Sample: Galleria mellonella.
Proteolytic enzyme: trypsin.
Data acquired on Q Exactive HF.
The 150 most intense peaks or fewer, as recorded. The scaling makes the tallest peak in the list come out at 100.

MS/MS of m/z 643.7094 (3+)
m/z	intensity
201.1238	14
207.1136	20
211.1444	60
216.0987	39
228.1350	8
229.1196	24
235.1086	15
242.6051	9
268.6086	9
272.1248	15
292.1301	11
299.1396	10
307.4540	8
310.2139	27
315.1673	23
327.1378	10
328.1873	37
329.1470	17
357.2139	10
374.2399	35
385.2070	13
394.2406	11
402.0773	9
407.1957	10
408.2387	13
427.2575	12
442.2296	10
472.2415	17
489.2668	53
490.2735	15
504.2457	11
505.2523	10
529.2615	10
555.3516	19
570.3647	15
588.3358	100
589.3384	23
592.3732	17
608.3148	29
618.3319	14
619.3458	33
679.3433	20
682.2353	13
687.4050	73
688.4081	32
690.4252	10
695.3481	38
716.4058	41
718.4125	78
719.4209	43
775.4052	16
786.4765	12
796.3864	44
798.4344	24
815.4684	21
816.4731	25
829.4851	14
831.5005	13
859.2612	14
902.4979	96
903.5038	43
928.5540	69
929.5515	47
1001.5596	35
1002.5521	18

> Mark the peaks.
374.2399 = y_3 +NLK, 489.2668 = y_4 +D, 588.3358 = y_5 +V, 687.4050 = y_6 +V, 902.4979 = y_8 +SQ, 1001.5596 = y_9 +V, 407.1957 = b_3 +YKD, 619.3458 = b_5 +LV, 718.4125 = b_6 +V, 815.4684 = b_7 +P, 408.2387 = b_7^2, 928.5540 = b_8 +L, 357.2139 = y_3-NH3, 472.2415 = y_4-NH3, 798.4344 = b_7-NH3, 201.1238 = internal DL-CO, 211.1444 = internal PL, 216.0987 = internal SQ, 228.1350 = internal QV, 229.1196 = internal DL, 310.2139 = internal VPL, 315.1673 = internal VSQ, 328.1873 = internal DLV, 329.1470 = internal VDN, 427.2575 = internal DLVV, 442.2296 = internal QVVD, 490.2735 = y_4+i, 589.3384 = y_5+i, 688.4081 = y_6+i, 719.4209 = b_6+i, 903.5038 = y_8+i, 929.5515 = b_8+i

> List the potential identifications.
YKDLVVPLVSQVVDNLK, probability 99%

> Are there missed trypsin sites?
Missed after K2; count 1.

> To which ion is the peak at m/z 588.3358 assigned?
m/z 588.3358 is labelled y_5, which refers to the last 5 residues (VDNLK), charge 1+.

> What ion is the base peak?
Identity of m/z 588.3358: y_5 - the last 5 residues (VDNLK), charge 1+.